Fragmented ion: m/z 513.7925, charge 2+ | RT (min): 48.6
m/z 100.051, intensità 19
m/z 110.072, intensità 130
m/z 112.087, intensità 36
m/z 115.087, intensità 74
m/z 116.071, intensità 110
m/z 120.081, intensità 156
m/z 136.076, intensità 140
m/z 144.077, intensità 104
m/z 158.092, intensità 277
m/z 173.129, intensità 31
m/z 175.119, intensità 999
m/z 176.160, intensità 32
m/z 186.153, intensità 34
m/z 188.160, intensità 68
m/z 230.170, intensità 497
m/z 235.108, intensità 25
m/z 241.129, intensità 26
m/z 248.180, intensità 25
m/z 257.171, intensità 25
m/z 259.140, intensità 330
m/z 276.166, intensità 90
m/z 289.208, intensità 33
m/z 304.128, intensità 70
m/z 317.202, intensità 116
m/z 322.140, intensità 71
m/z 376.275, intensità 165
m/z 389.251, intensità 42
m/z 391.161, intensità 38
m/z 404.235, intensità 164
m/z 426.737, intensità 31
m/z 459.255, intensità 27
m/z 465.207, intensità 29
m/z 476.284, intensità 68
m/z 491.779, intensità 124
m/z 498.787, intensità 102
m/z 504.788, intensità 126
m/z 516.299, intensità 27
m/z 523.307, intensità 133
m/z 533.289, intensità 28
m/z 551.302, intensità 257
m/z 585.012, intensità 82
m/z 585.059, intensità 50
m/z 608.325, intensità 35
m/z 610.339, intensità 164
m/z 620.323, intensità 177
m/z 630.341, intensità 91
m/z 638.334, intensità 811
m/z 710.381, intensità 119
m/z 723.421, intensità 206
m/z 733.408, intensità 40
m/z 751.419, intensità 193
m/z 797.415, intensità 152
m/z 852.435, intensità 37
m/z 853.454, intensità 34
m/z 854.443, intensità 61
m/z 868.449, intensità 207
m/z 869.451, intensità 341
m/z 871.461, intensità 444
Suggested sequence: [TMT6plex]-SSFSITR
Conf.: 99%
PTMs: a TMT 6/10/11-plex tag on the N-terminus | Molecular formula: C42[13C]4H76N11[15N]O14 | Theoretical neutral mass: 1025.5708 Da | Precursor mass error: -0.4 ppm | Share of listed intensity explained: 65% | Bonds covered: 6 of 6 | Protein's organism: Mus musculus | Precursor neutral mass: 1025.570 Da
Ions assigned:
175.12 → y1
638.33 → b4
230.17 → tag ion
259.14 → y2-17
158.09 → y1-17
551.30 → b3
723.42 → a5
751.42 → b5
620.32 → b4-18
404.24 → b2
610.34 → a4
120.08 → imm. F
523.31 → a3
504.79 → parent-18^2
710.38 → y6
317.20 → b1
276.17 → y2
322.14 → internal-SFS
304.13 → internal-SFS-18
476.28 → y4
389.25 → y3
733.41 → b5-18
112.09 → imm. R-17
289.21 → a1
533.29 → b3-18
459.26 → y4-17
235.11 → internal-SF

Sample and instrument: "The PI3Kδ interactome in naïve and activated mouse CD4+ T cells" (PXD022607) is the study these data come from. Source organism: Mus musculus. The sample: material: CD4+ T cell blasts; extract: streptavidin affinity purification; mixed: p110δ-AviTag vs control pull-down, unstimulated vs TCR-stimulated. The proteins underwent trypsin digestion. Spectra were recorded on Q Exactive Plus using HCD fragmentation.